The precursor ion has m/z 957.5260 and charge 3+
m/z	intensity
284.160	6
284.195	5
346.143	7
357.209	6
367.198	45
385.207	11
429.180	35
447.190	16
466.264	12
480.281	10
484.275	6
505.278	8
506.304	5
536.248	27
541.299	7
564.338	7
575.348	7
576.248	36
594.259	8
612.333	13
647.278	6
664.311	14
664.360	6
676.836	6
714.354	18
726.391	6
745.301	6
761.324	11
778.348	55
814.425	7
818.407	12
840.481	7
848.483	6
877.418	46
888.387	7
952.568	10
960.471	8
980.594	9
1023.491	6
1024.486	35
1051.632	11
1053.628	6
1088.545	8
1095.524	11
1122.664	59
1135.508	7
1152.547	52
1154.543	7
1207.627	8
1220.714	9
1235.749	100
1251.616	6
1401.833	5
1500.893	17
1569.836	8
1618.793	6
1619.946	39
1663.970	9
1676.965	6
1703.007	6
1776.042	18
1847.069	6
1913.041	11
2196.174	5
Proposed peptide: GLLLYIGHLAALPSVTVGAFVNQNQM[Oxidation]K (0.99)
Mods: oxidation on M26
Monoisotopic mass: 2869.5524 Da
Matched intensity: 63%
Protein match: Protein MMS22-like (Mms22l, B1AUR6)
Residues: 175-201
Protein's organism: Mus musculus
Measured neutral mass: 2869.556 Da
Fragment annotation:
284.160	6	PSV internal
284.195	5	b3+
346.143	7	?
357.209	6	?
367.198	45	?
385.207	11	PSVT internal
429.180	35	?
447.190	16	?
466.264	12	?
480.281	10	?
484.275	6	PSVTV internal
505.278	8	?
506.304	5	?
536.248	27	y4+
541.299	7	PSVTVG internal
564.338	7	?
575.348	7	?
576.248	36	?
594.259	8	?
612.333	13	?
647.278	6	y5-NH3+
664.311	14	y5+
664.360	6	?
676.836	6	y12++
714.354	18	y6-CH4SO+
726.391	6	?
745.301	6	?
761.324	11	y6-NH3+
778.348	55	y6+
814.425	7	?
818.407	12	y15++
840.481	7	?
848.483	6	?
877.418	46	y7+
888.387	7	?
952.568	10	?
960.471	8	?
980.594	9	b9+
1023.491	6	?
1024.486	35	y8+
1051.632	11	b10+
1053.628	6	?
1088.545	8	y10-CH4SO+
1095.524	11	y9+
1122.664	59	b11+
1135.508	7	y10-NH3+
1152.547	52	y10+
1154.543	7	?
1207.627	8	?
1220.714	9	?
1235.749	100	b12+
1251.616	6	y11+
1401.833	5	b14-H2O+
1500.893	17	b15-H2O+
1569.836	8	?
1618.793	6	y15-NH3+
1619.946	39	b16+
1663.970	9	?
1676.965	6	?
1703.007	6	?
1776.042	18	b18+
1847.069	6	b19+
1913.041	11	?
2196.174	5	?

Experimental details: Biological source: Mus musculus. Sample details: treatment: proximity-dependent biotinylation of Lima1 interactors; extract: anti-biotin antibody enrichment of biotinylated peptides. Proteins were proteolysed with trypsin. Spectra from timsTOF Pro. Charge deconvolution was applied to those fragments whose charge was readable.